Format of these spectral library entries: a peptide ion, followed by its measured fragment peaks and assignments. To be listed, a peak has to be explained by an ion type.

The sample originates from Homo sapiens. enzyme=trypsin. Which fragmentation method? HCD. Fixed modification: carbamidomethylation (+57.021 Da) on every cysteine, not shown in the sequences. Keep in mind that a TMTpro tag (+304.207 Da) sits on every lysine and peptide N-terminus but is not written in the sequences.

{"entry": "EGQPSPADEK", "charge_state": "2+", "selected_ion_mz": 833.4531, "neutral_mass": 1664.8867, "mz": [305.217, 434.260, 451.323, 491.282, 562.351, 580.367, 591.343, 619.340, 695.391, 803.422, 863.480, 950.506, 1047.563, 1086.538, 1215.579], "relInt": [18, 40, 35, 30, 10, 34, 39, 100, 17, 23, 68, 18, 90, 24, 11], "ann": ["cleaved tag", "b1", "y1", "b2", "y2-H2O", "y2", "a3", "b3", "y3", "b5", "y5", "y6", "y7", "b8", "b9"]}
Confidence in the match: 0.99